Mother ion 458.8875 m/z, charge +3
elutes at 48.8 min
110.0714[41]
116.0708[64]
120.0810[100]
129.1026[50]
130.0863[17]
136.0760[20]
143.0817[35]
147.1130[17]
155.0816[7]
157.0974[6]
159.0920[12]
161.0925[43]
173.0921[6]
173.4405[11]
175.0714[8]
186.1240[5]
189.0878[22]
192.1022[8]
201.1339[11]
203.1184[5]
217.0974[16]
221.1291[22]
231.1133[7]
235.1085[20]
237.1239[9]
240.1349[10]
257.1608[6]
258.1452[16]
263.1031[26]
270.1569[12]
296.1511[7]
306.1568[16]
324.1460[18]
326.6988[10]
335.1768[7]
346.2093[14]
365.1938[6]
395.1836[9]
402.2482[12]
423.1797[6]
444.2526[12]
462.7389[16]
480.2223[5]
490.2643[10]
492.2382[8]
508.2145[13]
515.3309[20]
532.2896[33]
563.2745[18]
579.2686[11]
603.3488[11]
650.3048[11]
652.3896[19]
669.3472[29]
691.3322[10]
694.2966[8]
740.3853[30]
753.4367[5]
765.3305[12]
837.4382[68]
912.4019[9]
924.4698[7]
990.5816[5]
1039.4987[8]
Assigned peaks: 147.1130 [y1], 346.2093 [y3], 532.2896 [y4], 669.3472 [y5], 335.1768 [y5^2+], 740.3853 [y6], 837.4382 [y7], 924.4698 [y8], 462.7389 [y8^2+], 1039.4987 [y9], 189.0878 [b2], 129.1026 [y1-18], 130.0863 [y1-17], 257.1608 [y2-18], 258.1452 [y2-17], 161.0925 [a2], 235.1085 [int. FD-28], 263.1031 [int. FD], 296.1511 [int. HW-28], 306.1568 [int. PAH], 324.1460 [int. HW], 395.1836 [int. AHW], 492.2382 [int. PAHW], 563.2745 [int. PAHWA], 691.3322 [int. PAHWAQ], 110.0714 [immonium H], 120.0810 [immonium F], 159.0920 [immonium W]
Plausible peptides:
1) STFDSPAHWAQK | 99%
Modified residues: none | Chemical formula: C62H87N17O19 | Calculated mass: 1373.6364 Da | Precursor error: +3.1 ppm | Matched intensity: 60% | Backbone bonds with an ion: 9 of 11 | From protein: Epidermal growth factor receptor (EGFR, P00533) | Location: 1149-1160 | Taxon: Homo sapiens | Residues whose order the peaks leave open: S1-T2, A10-Q11

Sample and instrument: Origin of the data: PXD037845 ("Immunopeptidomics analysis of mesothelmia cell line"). Species of origin: Homo sapiens. HLA class I immunopeptidome of a patient-derived epithelioid mesothelioma cell line, explored to find candidate tumor antigens (cancer testis antigens, endogenous retrovirus-derived and modified peptides) for vaccines. HLA-I peptides were immunoprecipitated from one cell line and fractionated into 10 pooled RP-HPLC fractions, each analysed by LC-MS/MS. The peptides were measured without protease digestion. For these measurements the instrument was Orbitrap Fusion.